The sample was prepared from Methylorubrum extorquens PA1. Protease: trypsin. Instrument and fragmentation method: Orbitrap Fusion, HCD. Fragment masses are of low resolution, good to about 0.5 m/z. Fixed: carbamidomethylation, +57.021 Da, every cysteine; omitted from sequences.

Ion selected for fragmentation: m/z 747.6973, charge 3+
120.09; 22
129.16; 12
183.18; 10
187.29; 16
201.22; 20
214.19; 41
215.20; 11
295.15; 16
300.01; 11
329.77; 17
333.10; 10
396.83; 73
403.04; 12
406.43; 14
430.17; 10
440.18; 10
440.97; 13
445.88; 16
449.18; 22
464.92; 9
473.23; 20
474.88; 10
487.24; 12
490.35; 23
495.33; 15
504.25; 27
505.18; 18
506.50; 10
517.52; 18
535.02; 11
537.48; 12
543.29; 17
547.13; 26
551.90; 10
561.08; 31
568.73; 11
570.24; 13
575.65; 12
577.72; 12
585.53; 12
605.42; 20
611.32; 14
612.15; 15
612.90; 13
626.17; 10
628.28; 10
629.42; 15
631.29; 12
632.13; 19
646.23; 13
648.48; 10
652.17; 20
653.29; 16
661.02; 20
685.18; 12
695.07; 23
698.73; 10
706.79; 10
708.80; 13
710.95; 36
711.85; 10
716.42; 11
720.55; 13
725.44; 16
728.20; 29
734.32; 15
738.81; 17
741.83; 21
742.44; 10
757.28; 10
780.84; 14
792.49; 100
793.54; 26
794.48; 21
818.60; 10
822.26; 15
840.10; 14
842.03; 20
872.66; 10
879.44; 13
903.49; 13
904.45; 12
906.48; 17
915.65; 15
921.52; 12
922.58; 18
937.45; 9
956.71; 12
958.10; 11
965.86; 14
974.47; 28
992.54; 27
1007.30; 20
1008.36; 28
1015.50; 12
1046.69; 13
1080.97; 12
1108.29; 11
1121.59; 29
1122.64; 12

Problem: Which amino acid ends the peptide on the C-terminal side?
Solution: Residue: lysine (K).

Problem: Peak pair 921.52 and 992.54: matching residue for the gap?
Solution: Subtraction gives 71.02, which matches the residue mass of alanine (A) (71.04).

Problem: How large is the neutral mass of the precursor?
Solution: 2240.070 Da [(m/z − 1.00728) × 3].

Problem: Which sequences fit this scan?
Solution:
1. FM(+15.99)TVRVEQLEAEPSAMMQK - very strong

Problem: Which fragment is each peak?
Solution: 129.16 (y1-H2O), 295.15 (b2), 396.83 (y7++), 406.43 (y3), 495.33 (b4), 561.08 (b9++), 661.02 (b11++), 725.44 (b12++), 792.49 (y7), 793.54 (y7 13C), 879.44 (b7), 903.49 (y8-H2O), 921.52 (y8), 992.54 (y9), 1121.59 (y10), 1122.64 (y10 13C)

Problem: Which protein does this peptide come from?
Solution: Small ribosomal subunit protein bS6 (rpsF, A9W8G4), residues 88 to 106.

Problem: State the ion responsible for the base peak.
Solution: Assignment for m/z 792.49: y7, i.e. the last 7 residues (PSAMMQK), charge 1+.